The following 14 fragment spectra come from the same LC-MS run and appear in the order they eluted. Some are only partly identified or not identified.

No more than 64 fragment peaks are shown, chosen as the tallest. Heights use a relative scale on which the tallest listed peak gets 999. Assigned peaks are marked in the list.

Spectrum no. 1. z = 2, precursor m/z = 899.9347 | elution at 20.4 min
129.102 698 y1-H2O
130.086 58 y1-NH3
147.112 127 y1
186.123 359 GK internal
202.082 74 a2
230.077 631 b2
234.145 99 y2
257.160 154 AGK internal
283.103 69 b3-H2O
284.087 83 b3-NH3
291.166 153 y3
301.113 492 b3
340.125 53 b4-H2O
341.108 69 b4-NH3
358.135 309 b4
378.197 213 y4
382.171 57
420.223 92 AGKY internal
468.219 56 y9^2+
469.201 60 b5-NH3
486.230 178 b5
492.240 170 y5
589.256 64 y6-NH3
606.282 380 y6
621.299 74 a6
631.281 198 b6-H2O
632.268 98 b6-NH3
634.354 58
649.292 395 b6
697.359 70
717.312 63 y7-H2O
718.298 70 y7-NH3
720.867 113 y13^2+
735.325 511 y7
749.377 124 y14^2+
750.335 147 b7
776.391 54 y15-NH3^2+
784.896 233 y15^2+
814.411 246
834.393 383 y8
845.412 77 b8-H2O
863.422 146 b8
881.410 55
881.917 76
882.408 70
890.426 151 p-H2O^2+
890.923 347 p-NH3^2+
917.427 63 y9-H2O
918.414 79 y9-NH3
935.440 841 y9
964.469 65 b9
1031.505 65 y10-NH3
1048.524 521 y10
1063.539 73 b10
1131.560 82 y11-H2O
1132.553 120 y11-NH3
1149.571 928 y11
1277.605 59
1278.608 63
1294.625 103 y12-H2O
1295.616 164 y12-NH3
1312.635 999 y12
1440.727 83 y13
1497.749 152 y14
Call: NDAGKYTLTVENNSGSK at M+1, very strong
PTMs: none | Formula: C74H120N22O30 | Protein: Titin (TTN, Q8WZ42) | Protein positions: 29348-29364 | Organism: Homo sapiens

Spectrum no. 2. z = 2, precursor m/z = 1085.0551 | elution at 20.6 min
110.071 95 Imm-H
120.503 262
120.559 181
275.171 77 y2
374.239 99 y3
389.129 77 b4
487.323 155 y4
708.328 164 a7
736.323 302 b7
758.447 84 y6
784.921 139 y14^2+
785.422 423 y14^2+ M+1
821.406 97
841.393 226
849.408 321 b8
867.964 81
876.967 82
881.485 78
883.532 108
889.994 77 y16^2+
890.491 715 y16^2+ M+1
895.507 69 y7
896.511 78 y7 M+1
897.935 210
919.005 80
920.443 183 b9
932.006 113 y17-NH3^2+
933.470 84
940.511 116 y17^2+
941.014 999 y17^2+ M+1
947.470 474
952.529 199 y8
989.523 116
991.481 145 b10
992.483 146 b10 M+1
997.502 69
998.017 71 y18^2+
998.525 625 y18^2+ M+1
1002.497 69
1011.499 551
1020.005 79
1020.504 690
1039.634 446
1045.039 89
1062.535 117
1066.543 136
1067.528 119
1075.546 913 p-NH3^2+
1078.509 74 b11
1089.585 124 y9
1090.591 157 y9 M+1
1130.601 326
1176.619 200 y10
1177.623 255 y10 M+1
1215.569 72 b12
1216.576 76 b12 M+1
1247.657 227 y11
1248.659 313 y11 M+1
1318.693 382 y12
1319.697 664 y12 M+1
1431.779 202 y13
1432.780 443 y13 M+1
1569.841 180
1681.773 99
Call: GDDTPLHLAASHGHRDIVQK at M+2, very strong
PTMs: none | Formula: C92H147N31O30 | Protein: Scaffold protein ILK (ILK, Q13418) | Protein positions: 66-85 | Organism: Homo sapiens

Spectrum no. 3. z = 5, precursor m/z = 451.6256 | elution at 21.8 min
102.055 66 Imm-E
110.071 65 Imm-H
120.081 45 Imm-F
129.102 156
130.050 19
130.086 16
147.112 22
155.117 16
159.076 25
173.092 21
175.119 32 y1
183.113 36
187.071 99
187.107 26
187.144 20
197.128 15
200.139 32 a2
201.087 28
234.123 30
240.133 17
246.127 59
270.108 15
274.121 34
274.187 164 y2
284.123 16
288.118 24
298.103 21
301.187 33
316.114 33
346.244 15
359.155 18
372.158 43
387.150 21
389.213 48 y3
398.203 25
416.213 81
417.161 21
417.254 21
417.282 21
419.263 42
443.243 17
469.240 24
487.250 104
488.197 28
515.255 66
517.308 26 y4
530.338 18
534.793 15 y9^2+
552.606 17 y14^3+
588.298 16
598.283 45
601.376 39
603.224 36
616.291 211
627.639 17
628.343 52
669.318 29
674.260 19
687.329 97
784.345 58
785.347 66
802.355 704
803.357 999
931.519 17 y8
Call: LNFSHGTHEYHAETIKN(+0.98)VR, strong
PTMs: deamidation on N17 | Formula: C99H148N30O31 | Protein: Pyruvate kinase PKM (PKM, P14618) | Protein positions: 74-92 | Organism: Homo sapiens

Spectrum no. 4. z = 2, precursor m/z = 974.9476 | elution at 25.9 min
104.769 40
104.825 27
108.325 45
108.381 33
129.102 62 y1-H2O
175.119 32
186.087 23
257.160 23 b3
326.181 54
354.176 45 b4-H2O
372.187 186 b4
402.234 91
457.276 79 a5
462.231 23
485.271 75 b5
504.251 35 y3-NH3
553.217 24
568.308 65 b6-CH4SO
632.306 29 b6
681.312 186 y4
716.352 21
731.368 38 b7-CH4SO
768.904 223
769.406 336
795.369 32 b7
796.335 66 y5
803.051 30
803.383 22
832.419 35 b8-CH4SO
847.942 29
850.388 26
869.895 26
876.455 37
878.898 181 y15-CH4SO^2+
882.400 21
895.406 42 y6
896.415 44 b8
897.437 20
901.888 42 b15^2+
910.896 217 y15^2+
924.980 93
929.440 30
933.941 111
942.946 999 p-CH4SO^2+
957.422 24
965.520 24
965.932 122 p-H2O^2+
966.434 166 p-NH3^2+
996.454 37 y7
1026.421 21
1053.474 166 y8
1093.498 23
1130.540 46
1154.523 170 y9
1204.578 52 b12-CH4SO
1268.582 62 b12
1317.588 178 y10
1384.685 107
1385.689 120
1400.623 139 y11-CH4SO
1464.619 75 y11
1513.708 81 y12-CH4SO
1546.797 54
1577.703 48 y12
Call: KGADIM(+15.99)YTGTVDC(+57.02)W(+31.99)RK, strong
PTMs: oxidation on M6, carbamidomethylation on C13 and dioxidation on W14 | Formula: C82H129N23O28S2

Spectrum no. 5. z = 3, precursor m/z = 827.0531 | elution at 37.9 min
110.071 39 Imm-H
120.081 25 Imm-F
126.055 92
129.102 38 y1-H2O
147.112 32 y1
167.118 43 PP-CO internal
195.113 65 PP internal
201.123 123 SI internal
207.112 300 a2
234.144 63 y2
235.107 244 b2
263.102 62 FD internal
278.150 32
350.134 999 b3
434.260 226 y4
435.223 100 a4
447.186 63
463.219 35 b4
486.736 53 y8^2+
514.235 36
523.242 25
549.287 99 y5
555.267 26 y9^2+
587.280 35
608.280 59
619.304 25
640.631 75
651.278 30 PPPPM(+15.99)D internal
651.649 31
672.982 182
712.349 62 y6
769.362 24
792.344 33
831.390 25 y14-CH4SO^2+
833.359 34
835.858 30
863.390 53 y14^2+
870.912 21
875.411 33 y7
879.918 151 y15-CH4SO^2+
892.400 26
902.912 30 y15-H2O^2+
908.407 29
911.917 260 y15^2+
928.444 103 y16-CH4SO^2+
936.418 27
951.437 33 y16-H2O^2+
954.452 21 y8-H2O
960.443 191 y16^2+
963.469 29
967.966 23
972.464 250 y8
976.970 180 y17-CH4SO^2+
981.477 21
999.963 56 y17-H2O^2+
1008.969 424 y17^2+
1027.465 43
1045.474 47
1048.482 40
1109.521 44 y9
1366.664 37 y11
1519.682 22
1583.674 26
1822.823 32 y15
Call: SFDIPPPPM(+15.99)DEKHPYYN(+0.98)SISK, strong
PTMs: oxidation on M9 and deamidation on N17 | Formula: C113H163N25O36S | Protein: Phosphoglycerate mutase 2 (PGAM2, P15259) | Protein positions: 118-138 | Organism: Homo sapiens

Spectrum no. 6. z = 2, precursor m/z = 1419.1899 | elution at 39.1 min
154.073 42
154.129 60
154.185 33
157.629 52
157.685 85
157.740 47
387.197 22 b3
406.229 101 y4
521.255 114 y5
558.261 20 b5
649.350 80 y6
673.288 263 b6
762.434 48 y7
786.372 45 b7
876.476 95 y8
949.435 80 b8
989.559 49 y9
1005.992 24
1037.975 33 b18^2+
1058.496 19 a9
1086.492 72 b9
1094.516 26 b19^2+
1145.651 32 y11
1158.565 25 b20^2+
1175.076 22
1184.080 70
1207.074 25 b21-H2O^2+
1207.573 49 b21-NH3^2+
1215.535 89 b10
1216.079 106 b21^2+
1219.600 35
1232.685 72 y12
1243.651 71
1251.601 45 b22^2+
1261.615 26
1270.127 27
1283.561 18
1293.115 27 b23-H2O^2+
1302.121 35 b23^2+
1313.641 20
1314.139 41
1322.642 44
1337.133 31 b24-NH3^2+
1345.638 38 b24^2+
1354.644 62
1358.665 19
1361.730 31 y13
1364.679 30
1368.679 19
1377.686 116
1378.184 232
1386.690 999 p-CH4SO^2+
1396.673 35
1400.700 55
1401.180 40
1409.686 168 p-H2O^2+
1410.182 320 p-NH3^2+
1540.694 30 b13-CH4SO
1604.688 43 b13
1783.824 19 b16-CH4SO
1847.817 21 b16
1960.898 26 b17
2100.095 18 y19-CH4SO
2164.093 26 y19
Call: TREGNDLYHEM(+15.99)IESGVINLKDATSK at M+1, very strong
PTMs: oxidation on M11 | Formula: C119H194N34O44S | Protein: ATP synthase F(1) complex subunit beta, mitochondrial (ATP5F1B, P06576) | Protein positions: 240-264 | Organism: Homo sapiens

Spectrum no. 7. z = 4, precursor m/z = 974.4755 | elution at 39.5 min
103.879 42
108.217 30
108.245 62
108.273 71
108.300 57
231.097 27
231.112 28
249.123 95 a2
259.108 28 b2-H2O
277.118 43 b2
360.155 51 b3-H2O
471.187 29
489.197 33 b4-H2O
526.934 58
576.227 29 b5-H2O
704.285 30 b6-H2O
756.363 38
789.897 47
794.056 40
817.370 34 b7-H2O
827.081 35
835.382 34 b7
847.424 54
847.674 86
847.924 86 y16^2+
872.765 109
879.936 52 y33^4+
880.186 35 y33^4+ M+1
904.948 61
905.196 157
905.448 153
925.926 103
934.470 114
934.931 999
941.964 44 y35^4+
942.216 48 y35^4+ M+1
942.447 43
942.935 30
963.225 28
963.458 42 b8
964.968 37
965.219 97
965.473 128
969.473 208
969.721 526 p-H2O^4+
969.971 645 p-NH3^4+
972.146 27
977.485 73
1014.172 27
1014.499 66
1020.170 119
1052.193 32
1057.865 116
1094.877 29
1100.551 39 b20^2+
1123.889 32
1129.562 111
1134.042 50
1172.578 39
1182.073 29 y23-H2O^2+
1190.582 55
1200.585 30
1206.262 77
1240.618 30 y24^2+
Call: EFTESQLQEGKHVIGLQMGSNRGASQAGM(+15.99)TGYGRPR at M+1, very weak; alternatively EFTESQLQEGKHVIGLQM(+15.99)GSNRGASQAGMTGYGRPR at M+1, very weak

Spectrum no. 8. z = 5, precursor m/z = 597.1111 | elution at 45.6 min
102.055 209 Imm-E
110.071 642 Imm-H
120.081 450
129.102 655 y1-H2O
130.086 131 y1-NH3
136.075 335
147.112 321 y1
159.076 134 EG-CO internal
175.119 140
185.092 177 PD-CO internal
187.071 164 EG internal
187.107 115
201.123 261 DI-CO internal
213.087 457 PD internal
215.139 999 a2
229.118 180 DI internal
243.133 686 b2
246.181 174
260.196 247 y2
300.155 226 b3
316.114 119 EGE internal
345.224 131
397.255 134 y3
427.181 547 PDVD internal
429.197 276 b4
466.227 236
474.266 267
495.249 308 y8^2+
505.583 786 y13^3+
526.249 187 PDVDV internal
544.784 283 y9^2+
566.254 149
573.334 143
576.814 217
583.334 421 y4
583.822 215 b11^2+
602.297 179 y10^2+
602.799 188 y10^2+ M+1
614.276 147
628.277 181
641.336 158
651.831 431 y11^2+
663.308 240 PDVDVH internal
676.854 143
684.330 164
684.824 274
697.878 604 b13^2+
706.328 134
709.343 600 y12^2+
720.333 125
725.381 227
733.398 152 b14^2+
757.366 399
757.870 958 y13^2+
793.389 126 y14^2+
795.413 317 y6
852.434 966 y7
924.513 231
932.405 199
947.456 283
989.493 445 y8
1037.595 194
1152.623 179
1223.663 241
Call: LEGELKGPKVDIDAPDVDVHGPDWHLK at M+2, very strong
PTMs: none | Formula: C134H207N35O42 | Protein: Neuroblast differentiation-associated protein AHNAK (AHNAK, Q09666) | Protein positions: 722-748 | Organism: Homo sapiens

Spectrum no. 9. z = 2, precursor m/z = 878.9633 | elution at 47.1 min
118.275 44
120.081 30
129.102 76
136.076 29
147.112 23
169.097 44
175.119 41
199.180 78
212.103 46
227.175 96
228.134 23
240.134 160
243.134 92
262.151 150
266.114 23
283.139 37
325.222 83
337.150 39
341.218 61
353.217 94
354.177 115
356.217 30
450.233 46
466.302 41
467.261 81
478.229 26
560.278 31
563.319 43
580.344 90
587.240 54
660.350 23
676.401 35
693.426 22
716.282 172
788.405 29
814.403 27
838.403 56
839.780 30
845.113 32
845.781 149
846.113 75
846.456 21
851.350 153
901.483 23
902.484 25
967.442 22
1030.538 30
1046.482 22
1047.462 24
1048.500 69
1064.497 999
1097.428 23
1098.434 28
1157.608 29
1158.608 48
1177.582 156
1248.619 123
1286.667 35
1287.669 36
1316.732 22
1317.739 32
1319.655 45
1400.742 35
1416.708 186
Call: not identified

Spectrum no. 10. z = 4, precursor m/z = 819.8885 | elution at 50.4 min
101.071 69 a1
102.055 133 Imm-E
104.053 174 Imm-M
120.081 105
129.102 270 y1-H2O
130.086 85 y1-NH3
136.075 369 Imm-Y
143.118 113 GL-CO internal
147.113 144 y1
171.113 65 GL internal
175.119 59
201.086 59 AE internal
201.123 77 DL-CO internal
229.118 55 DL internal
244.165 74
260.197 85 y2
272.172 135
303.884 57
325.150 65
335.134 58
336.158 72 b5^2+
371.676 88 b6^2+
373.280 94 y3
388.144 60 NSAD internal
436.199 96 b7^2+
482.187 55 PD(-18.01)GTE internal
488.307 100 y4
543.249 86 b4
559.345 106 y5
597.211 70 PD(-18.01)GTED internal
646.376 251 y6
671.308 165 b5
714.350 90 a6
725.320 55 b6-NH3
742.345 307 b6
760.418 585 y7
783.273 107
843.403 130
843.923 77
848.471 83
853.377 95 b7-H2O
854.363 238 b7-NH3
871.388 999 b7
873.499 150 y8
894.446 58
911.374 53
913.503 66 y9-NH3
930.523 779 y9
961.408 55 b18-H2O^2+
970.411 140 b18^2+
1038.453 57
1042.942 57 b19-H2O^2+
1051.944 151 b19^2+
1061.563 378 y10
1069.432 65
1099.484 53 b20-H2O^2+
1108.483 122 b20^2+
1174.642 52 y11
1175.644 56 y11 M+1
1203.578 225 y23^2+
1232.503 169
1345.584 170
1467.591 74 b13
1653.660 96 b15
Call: QREEQAEPD(-18.01)GTEDADKSAYLMGLNSADLLK, very weak; alternatively QREEQAEPDGTED(-18.01)ADKSAYLMGLNSADLLK, very weak; alternatively QREEQAEPDGTEDAD(-18.01)KSAYLMGLNSADLLK, very weak; alternatively QREEQAEPDGTE(-18.01)DADKSAYLMGLNSADLLK, very weak

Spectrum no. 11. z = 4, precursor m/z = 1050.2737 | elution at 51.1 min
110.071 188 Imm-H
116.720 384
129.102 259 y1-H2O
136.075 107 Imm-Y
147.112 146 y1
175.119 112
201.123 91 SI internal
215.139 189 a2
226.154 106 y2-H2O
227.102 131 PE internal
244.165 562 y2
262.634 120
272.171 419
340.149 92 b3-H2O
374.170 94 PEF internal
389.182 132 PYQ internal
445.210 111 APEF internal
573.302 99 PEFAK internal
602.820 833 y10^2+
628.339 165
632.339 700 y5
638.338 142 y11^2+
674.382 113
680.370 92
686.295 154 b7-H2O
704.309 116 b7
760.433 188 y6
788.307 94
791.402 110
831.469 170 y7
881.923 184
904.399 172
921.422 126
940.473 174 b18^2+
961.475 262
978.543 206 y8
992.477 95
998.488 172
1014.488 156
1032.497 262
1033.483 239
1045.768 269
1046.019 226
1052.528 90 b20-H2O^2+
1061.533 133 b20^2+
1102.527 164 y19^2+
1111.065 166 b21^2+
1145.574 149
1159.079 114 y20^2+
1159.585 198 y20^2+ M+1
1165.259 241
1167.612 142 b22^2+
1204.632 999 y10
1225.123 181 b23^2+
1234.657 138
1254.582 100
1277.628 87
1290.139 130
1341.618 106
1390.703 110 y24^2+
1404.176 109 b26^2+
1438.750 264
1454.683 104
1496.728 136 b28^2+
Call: ELDSTGTPTGKESIVQVHIEVLDENDNAPEFAKPYQPK at M+2, strong
PTMs: none | Formula: C184H287N47O65 | Protein: Cadherin-5 (CDH5, P33151) | Protein positions: 449-486 | Organism: Homo sapiens

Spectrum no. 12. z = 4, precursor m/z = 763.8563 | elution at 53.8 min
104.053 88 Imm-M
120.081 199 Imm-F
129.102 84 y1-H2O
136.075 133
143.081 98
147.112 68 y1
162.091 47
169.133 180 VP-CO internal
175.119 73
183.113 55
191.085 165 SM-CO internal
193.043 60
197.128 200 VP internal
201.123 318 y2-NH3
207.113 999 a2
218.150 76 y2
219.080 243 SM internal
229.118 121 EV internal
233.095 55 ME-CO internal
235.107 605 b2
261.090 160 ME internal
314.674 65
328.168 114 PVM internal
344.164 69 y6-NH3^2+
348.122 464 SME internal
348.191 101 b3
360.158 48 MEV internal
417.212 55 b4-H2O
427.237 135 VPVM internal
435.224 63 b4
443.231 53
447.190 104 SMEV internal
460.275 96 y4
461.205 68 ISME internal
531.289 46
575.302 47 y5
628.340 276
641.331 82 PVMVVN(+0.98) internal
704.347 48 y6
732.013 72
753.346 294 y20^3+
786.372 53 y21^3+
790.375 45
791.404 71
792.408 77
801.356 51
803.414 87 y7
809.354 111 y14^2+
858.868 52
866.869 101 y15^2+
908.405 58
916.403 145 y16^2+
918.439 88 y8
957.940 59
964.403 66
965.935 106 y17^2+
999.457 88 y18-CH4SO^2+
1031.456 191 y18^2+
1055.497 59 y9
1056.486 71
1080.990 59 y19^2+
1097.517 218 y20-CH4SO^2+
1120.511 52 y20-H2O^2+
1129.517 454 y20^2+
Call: SFISMEVPVMVVN(+0.98)GKDDM(+15.99)HDVEDELAK at M+1, strong
PTMs: deamidation on N13 and oxidation on M18 | Formula: C130H207N31O47S3 | Protein: Gamma-adducin (ADD3, Q9UEY8) | Protein positions: 618-644 | Organism: Homo sapiens

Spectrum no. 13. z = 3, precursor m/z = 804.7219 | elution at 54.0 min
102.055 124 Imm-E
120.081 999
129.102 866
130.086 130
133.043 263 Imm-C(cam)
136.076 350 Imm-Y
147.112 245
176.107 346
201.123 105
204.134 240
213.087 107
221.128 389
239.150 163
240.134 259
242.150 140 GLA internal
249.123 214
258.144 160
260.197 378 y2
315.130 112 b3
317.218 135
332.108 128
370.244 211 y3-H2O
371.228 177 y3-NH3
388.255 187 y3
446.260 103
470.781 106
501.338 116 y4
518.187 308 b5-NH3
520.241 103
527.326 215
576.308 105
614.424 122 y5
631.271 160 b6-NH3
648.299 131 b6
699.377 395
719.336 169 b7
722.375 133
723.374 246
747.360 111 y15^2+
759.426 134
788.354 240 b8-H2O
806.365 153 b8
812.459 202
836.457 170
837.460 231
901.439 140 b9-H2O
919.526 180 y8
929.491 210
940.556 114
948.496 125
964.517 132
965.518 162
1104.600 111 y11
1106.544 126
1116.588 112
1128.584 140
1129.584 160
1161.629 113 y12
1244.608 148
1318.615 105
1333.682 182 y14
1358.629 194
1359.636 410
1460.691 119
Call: QGEYGLASIC(+57.02)N(+0.98)GGGGASAM(+15.99)LIQKL, strong
PTMs: carbamidomethylation on C10, deamidation on N11 and oxidation on M19 | Formula: C101H166N28O36S2 | Protein: Acetyl-CoA acetyltransferase, mitochondrial (ACAT1, P24752) | Protein positions: 404-427 | Organism: Homo sapiens

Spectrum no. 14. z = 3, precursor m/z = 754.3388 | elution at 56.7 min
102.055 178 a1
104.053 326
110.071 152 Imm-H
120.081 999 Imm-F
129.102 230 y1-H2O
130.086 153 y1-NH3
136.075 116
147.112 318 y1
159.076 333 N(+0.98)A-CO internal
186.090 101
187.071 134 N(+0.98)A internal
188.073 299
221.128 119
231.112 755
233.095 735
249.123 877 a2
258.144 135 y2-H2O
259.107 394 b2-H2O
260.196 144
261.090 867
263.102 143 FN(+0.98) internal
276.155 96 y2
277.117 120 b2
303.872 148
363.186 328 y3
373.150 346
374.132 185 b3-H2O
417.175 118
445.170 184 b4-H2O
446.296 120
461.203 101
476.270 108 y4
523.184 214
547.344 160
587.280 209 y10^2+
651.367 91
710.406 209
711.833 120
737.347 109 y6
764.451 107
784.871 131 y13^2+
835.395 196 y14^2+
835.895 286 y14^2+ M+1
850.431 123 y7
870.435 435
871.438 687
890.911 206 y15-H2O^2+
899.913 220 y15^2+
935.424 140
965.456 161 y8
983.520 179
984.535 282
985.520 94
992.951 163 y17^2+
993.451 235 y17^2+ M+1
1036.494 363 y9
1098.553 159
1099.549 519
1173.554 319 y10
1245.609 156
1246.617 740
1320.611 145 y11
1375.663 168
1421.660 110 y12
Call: EFN(+0.98)AETFTFHADIC(+57.02)TLSEK, very strong
PTMs: deamidation on N3 and carbamidomethylation on C14 | Formula: C100H145N23O35S | Protein: Albumin (ALB, P02768) | Protein positions: 525-543 | Organism: Homo sapiens

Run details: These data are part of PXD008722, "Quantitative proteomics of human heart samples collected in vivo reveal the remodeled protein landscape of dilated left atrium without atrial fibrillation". The sample was sourced from Homo sapiens. Sample details: material: right atrium biopsy; clinical group: mitral valve regurgitation; fraction: 11. Protease used: trypsin. Peptides were fragmented with HCD and the spectra were recorded on Q Exactive.